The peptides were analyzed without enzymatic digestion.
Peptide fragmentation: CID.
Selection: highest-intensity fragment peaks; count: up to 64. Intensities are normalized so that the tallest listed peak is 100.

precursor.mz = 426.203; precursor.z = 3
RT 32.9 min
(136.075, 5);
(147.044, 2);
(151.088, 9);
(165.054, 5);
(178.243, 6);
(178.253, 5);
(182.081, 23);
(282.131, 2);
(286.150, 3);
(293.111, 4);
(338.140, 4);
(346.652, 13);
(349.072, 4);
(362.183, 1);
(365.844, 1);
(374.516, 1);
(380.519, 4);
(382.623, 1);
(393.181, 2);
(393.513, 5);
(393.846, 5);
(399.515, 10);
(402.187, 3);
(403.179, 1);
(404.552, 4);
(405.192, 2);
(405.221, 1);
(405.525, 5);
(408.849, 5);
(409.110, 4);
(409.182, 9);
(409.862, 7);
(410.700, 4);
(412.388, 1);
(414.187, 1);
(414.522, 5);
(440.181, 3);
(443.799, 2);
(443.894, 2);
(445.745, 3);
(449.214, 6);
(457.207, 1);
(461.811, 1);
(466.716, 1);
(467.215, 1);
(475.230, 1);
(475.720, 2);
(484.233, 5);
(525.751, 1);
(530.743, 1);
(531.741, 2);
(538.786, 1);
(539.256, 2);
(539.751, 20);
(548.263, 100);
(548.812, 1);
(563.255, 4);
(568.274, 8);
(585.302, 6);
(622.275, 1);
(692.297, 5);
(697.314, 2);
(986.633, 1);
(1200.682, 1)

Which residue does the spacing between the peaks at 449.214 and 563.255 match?
The gap equals 114.041 and corresponds to asparagine (N), which has a residue mass of 114.043.

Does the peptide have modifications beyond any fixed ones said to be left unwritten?
No.

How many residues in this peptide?
The peptide has 9 residues.

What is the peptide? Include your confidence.
REYNEKFQY
Match probability: 99%

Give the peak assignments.
182.08 y1 | 457.21 y3 | 585.30 y4 | 286.15 b2 | 449.21 b3 | 563.26 b4 | 282.13 b4++ | 692.30 b5 | 346.65 b5++ | 410.70 b6++ | 484.23 b7++ | 548.26 b8++ | 293.11 y2-NH3 | 440.18 y3-NH3 | 568.27 y4-NH3 | 697.31 y5-NH3 | 338.14 b5-NH3++ | 402.19 b6-NH3++ | 475.23 b7-H2O++ | 475.72 b7-NH3++ | 539.26 b8-H2O++ | 539.75 b8-NH3++ | 136.08 imm. Y

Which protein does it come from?
Phospholipid-transporting ATPase ID (ATP8B2, P98198), residues 40 to 48 (other genes whose proteins hold it: 1).

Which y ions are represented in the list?
y1, y3 and y4.

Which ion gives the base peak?
The ion b8++ accounts for m/z 548.263: the first 8 residues (REYNEKFQ), charge 2+.

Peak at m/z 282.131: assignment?
What appears at m/z 282.131 is b4++, namely the first 4 residues (REYN), charge 2+.